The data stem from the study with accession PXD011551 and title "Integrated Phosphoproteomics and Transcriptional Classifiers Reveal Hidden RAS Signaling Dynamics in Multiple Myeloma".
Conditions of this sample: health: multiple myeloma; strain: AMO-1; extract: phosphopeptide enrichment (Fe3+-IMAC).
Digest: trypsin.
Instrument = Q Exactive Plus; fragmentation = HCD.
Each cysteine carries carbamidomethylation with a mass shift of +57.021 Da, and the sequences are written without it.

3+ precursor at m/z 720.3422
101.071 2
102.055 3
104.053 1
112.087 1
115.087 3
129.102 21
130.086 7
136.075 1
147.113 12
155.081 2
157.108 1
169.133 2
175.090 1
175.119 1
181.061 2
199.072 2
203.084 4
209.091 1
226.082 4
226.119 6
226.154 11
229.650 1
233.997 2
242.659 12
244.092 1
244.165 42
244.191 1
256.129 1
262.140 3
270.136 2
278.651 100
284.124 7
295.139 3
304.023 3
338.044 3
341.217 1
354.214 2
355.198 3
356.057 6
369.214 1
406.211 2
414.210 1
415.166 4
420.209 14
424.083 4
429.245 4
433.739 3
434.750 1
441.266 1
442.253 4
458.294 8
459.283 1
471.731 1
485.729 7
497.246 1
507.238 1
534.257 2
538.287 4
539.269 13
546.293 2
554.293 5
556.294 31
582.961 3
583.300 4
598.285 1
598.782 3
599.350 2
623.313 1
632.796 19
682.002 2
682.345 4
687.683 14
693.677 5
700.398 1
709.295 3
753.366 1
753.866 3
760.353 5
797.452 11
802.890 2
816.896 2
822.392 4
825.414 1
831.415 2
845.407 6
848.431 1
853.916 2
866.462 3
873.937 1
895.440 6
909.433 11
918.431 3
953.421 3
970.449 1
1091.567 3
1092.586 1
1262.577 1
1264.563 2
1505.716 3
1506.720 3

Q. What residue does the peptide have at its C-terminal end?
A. The residue is lysine (K).

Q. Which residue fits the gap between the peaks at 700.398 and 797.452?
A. The gap amounts to 97.054; the matching residue is proline (P) at residue mass 97.053.

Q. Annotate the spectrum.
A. 147.113 y1; 244.165 y2; 429.245 y4; 599.350 y6; 700.398 y7; 797.452 y8; 157.108 b2²⁺; 441.266 b4; 556.294 b5; 278.651 b5²⁺; 420.209 b8²⁺; 970.449 b9; 485.729 b9²⁺; 534.257 b10²⁺; 598.285 b11²⁺; 129.102 y1-H2O; 130.086 y1-NH3; 226.154 y2-H2O; 354.214 y3-H2O; 355.198 y3-NH3; 433.739 y9-H3PO4²⁺; 546.293 y11-H3PO4²⁺; 753.366 y15-H3PO4²⁺; 538.287 b5-H2O; 539.269 b5-NH3; 270.136 b5-NH3²⁺; 822.392 b8-NH3; 953.421 b9-NH3; 632.796 b12-H3PO4²⁺; 760.353 b15-H3PO4²⁺; 816.896 b16-H3PO4²⁺; 845.407 b17-H3PO4²⁺; 909.433 b18-H3PO4²⁺; 687.683 precursor-H3PO4³⁺; 155.081 PG internal; 226.119 PQ internal; 244.092 AGD internal; 256.129 PTG internal; 284.124 PGE internal; 369.214 PTGL internal; 415.166 PGEM internal; 554.293 PTGLGQ internal; 101.071 imm. Q; 102.055 imm. E; 104.053 imm. M; 112.087 imm. R-NH3

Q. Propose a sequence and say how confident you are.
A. RRAGDPGEMPQS(+79.97)PTGLGQPK
Confidence: 99%